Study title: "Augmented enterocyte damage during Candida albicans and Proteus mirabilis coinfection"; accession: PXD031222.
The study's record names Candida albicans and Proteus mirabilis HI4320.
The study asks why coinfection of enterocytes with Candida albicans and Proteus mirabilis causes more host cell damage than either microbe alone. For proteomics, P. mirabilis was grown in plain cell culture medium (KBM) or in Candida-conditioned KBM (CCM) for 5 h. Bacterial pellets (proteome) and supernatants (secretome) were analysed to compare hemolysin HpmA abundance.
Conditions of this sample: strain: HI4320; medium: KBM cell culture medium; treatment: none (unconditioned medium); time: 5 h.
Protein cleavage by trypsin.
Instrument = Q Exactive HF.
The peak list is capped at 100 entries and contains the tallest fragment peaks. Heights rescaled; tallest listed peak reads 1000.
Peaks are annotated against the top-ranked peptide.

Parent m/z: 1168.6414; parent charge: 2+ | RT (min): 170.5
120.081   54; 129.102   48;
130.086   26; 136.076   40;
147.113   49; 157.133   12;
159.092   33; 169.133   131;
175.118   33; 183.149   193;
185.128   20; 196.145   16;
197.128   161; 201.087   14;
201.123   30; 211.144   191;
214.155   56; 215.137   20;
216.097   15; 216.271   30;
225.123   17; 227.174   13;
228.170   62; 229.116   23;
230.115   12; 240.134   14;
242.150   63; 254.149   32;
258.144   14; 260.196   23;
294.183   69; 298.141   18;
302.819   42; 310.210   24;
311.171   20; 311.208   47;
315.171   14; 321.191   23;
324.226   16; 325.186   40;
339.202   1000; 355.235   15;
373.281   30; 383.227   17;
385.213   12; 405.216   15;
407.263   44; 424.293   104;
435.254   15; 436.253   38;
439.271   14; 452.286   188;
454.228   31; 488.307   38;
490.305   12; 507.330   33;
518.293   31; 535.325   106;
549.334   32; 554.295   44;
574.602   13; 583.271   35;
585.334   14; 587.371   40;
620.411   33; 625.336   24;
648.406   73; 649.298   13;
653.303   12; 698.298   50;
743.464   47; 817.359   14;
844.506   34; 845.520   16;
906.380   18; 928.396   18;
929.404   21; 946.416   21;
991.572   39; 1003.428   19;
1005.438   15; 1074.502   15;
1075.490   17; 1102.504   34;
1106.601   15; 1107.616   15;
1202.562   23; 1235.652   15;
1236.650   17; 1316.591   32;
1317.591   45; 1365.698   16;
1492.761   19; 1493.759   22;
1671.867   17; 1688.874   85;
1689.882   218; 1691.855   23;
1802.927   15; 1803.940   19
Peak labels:
internal PLQ 339.20
internal PLQI 452.29
b2 197.13
a2 169.13
b5 535.33
y16 1688.87
b6 648.41
b3 294.18
immonium F 120.08
y1 147.11
y1-H2O 129.10
y7 743.46
b4 407.26
internal PVGA 325.19
y5 587.37
y9 991.57
y4 488.31
internal PVGAEE 583.27
y8 844.51
a6 620.41
a5 507.33
internal PVG 254.15
internal PLQIP 549.33
internal PVGAE 454.23
b5-NH3 518.29
y3 373.28
y1-NH3 130.09
internal VPL 310.21
y2 260.20
b14 M+1 1493.76
b14 1492.76
y16-NH3 1671.87
y11 M+1 1236.65
y10 1106.60
internal LQI 355.24
y11 1235.65
internal TGV 258.14
internal TGV-H2O 240.13
Suggested sequence: PVPLQIPVGAEEDFTGVVDLIK
Reliability: 99%
Could also be: none in contention
Theoretical neutral mass: 2335.2675 Da; Precursor error: +0.3 ppm; Explained intensity: 57%; Bond coverage: 15 of 21; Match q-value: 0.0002; Species: Proteus mirabilis; Precursor neutral mass: 2335.268 Da; Stretches of unproven order: P1-V2, P7-E11, G16-V17